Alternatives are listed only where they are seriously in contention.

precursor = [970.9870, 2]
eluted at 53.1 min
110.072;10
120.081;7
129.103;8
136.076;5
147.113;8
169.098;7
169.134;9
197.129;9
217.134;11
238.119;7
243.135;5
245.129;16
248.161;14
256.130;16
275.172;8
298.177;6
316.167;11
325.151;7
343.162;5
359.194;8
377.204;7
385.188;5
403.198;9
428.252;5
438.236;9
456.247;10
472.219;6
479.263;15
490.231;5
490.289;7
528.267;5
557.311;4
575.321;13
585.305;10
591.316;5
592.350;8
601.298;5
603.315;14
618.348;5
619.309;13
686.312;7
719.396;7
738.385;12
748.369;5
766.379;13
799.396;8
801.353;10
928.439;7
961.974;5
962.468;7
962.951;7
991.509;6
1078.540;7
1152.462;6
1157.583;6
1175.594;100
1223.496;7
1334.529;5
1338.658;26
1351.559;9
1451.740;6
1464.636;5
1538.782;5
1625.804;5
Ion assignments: [(147.113, "y(1)"), (248.161, "y(2)"), (377.204, "y(3)"), (490.289, "y(4)"), (618.348, "y(5)"), (719.396, "y(6)"), (991.509, "y(9)"), (1078.540, "y(10)"), (1175.594, "y(11)"), (1338.658, "y(12)"), (1451.740, "y(13)"), (1538.782, "y(14)"), (1625.804, "y(15)"), (245.129, "b(2)"), (316.167, "b(3)"), (403.198, "b(4)"), (490.231, "b(5)"), (603.315, "b(6)"), (766.379, "b(7)"), (129.103, "y(1)-H2O"), (359.194, "y(3)-H2O"), (1157.583, "y(11)-H2O"), (385.188, "b(4)-H2O"), (472.219, "b(5)-H2O"), (585.305, "b(6)-H2O"), (748.369, "b(7)-H2O"), (217.134, "a(2)"), (575.321, "a(6)"), (738.385, "a(7)"), (961.974, "prec-H2O 2+"), (962.468, "prec-NH3 2+"), (169.098, "internal-PA"), (238.119, "internal-PAS-H2O"), (243.135, "internal-IE"), (256.130, "internal-PAS"), (343.162, "internal-PASS"), (456.247, "internal-PASSL"), (619.309, "internal-PASSLY"), (120.081, "imm F"), (136.076, "imm Y")]
Top hit: FPASSLYPSGSQTQIETK
Match confidence: confident
Elemental formula: C86H133N21O30
Monoisotopic mass: 1939.9527 Da
Mass error: +3.5 ppm
Explained intensity: 72%
Neutral mass: 1939.959 Da
Stretches of unproven order: F1-P2, G10-Q12

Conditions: The sample originates from Homo sapiens. Conditions of this sample: material: bladder tissue; method: LC-MS/MS, Q Exactive HF. Cleaved with trypsin. MS/MS fragmentation: HCD.